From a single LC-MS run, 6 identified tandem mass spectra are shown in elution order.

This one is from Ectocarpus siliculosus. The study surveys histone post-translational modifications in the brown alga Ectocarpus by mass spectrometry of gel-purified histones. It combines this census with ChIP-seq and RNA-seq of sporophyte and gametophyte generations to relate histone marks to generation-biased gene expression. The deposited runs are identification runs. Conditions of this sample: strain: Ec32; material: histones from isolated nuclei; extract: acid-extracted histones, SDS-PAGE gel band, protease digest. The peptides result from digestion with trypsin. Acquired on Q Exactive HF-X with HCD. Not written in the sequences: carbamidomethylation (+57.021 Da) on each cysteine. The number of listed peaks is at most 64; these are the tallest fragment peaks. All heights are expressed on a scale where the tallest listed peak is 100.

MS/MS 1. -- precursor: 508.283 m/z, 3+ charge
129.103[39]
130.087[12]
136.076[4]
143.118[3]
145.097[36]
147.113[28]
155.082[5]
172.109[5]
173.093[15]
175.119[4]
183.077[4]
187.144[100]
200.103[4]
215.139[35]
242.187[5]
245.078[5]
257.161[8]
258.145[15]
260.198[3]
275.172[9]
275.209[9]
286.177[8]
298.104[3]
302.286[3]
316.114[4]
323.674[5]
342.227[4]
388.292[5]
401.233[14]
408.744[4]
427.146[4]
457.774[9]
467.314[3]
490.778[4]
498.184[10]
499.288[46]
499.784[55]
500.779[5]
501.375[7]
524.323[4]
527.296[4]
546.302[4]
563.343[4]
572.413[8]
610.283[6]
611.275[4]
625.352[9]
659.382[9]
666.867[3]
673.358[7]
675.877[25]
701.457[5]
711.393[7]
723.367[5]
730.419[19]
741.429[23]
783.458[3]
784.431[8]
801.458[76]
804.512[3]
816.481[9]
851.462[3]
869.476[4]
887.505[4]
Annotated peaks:
y1 +K 147.113
y2 +L 260.198
y5 +TTT 563.343
y7 +KL 804.512
y9 2+ +DK 524.323
y11 2+ +SD 625.352
y12 2+ +T 675.877
y13 2+ +A 711.393
b2 +TA 173.093
y1-H2O 129.103
y1-NH3 130.087
y2-H2O 242.187
y12-H2O 2+ 666.867
b2-H2O 155.082
a2 145.097
Putative IDs:
#1 TATSDDKKLTTTLK [99%]
Species: Ectocarpus siliculosus

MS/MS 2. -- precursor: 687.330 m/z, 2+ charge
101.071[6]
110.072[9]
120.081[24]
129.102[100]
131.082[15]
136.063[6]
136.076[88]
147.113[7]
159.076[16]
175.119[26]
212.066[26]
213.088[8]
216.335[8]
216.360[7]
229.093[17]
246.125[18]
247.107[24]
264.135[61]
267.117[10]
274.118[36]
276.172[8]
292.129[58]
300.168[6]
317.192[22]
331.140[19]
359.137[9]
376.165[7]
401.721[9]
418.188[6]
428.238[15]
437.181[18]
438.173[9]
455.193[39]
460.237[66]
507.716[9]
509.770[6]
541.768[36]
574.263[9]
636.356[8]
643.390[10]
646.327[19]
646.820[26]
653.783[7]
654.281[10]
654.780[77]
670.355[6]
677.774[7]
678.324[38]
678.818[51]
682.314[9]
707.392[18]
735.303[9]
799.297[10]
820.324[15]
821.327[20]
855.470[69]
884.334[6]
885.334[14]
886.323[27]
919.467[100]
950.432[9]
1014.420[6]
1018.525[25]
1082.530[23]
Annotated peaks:
y1 +R 175.119
y5 636.356
y6 +A 707.392
y8 +PD 919.467
y8 2+ 460.237
y9 +Y 1082.530
y9 2+ 541.768
b2 +QY 292.129
b3 +Y 455.193
y6-CH4SO 643.390
y8-CH4SO 855.470
y8-CH4SO 2+ 428.238
y9-CH4SO 1018.525
y9-CH4SO 2+ 509.770
b2-H2O 274.118
b3-H2O 437.181
a1 101.071
a2 264.135
p-H2O 2+ 678.324
p-NH3 2+ 678.818
internal AS-CO 131.082
internal AS 159.076
internal PD 213.088
Y immonium 136.076
Putative IDs:
#1 QYYPDASKM[Oxidation]VR [99%]
Species: Ectocarpus siliculosus

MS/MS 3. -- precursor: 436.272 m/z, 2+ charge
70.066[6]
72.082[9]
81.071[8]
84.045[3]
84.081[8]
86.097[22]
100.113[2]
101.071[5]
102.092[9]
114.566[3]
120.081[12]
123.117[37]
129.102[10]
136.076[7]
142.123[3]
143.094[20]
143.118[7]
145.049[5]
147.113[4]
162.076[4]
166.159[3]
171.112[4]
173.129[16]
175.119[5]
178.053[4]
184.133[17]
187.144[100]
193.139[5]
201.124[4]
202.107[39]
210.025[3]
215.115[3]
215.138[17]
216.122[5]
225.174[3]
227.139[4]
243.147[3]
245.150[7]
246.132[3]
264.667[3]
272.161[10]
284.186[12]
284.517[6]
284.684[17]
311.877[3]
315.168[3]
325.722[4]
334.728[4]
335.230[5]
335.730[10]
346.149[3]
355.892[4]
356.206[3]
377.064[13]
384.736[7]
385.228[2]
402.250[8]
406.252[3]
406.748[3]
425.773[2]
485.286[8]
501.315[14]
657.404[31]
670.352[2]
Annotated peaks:
y1 +R 175.119
y4 +GLG 402.250
y5 +V 501.315
y7 +GV 657.404
b2 +TI 215.138
b3 +G 272.161
y2-NH3 215.115
a2 187.144
V immonium 72.082
L/I immonium 86.097
Putative IDs:
#1 TIGVVGLGR [99%]
Species: Ectocarpus siliculosus

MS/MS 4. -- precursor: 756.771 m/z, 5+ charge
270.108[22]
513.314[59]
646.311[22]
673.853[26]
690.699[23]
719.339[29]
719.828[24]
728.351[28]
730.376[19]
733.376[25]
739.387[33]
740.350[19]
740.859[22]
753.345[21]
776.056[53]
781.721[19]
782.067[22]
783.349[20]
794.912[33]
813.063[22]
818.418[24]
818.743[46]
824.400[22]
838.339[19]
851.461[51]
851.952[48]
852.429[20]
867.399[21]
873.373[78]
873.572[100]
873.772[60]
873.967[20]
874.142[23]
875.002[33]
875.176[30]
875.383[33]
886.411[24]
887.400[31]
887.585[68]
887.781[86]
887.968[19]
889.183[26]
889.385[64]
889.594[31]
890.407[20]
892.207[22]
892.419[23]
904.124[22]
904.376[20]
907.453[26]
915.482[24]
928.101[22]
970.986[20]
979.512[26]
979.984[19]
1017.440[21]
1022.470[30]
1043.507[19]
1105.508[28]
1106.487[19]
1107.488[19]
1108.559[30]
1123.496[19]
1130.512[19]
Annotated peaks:
y4 513.314
y11 2+ 673.853
y13 2+ +EL 794.912
y14 2+ +L 851.461
y15 2+ +Q 915.482
y16 2+ +Q 979.512
y19 3+ +QEQ 781.721
b7 838.339
b9 +LA 1022.470
b10 +T 1123.496
b12 2+ +WQ 719.339
b13 2+ +Q 783.349
y16-NH3 2+ 970.986
b3-H2O 270.108
b10-H2O 1105.508
Putative IDs:
#1 DTAEFHHLATWQQEQQQLELKSEHSHQPLQR [90%]
Species: Ectocarpus siliculosus

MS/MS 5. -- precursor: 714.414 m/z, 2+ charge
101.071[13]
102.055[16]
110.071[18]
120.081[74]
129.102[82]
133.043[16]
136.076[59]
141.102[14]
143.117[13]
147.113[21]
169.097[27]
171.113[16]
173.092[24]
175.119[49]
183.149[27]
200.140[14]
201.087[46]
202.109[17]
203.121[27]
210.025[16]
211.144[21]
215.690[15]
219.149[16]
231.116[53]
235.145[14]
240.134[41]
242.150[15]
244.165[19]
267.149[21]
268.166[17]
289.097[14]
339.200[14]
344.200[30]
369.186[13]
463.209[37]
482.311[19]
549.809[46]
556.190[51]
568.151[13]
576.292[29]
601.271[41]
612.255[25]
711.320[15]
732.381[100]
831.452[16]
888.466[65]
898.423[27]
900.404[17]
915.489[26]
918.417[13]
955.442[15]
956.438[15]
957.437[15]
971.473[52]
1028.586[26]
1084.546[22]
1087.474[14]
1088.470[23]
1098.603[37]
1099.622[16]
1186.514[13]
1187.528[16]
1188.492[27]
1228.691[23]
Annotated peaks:
y1 +R 175.119
y8 915.489
y9 +L 1028.586
y11 +SI 1228.691
b2 +KA 200.140
E immonium 102.055
Putative IDs:
#1 KASILNAEELLAR [90%]

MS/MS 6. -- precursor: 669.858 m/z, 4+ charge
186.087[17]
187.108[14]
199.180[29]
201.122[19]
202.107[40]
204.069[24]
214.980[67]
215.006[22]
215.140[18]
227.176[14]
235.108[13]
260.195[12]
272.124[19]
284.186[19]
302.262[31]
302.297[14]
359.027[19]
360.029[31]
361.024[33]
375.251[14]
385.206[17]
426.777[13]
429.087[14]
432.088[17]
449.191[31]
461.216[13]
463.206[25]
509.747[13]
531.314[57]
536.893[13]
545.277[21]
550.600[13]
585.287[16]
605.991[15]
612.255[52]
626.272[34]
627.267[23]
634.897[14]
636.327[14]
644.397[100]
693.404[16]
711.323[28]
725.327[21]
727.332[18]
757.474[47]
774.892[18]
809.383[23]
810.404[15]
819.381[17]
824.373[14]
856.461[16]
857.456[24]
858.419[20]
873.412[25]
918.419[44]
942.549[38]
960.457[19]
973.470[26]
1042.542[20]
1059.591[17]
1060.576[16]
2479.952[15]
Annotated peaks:
y2 +LK 260.195
y5 +GDV 531.314
y6 +I 644.397
y7 +I 757.474
y9 +GQ 942.549
b13 2+ 774.892
b17 2+ 960.457
b14-H2O 2+ 809.383
internal GDV 272.124
internal IGDV 385.206
Putative IDs:
#1 EYNKTEDDLKALQSVGQIIGDVLK [90%]
Species: Ectocarpus siliculosus